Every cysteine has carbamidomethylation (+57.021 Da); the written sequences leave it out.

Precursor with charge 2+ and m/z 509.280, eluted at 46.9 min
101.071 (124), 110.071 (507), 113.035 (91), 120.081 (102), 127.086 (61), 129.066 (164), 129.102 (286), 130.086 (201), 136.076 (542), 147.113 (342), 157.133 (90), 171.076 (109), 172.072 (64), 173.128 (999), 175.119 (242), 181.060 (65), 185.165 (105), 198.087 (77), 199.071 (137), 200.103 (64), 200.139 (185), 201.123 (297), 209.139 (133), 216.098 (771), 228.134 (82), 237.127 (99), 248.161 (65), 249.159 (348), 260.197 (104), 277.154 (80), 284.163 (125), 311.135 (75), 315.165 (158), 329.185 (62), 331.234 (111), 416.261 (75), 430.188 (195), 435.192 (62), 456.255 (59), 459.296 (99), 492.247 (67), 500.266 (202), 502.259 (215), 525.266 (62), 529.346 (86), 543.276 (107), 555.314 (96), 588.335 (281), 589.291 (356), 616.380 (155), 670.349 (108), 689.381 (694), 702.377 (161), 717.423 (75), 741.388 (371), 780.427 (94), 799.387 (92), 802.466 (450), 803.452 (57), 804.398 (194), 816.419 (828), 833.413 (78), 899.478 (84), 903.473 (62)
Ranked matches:
1. TNLTEQAIK [99%]
Formula: C43H76N12O16; Calculated mass: 1016.5502 Da; Cleavages seen: 7 of 8; Residues whose order the peaks leave open: T1-N2
Annotation: 101.071 [Q immonium]; 129.102 [y1-H2O]; 130.086 [y1-NH3]; 147.113 [y1]; 198.087 [b2-H2O]; 199.071 [b2-NH3]; 216.098 [b2]; 260.197 [y2]; 329.185 [b3]; 331.234 [y3]; 459.296 [y4]; 588.335 [y5]; 689.381 [y6]; 802.466 [y7]; 899.478 [y8-NH3]
Likely interfering peptide: QGDTSIQIR (2+), giving 175.119 [y1]; 416.261 [y3]; 529.346 [y4]; 616.380 [y5]; 717.423 [y6]

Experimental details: Proteins were digested with trypsin. The data were collected using HCD fragmentation.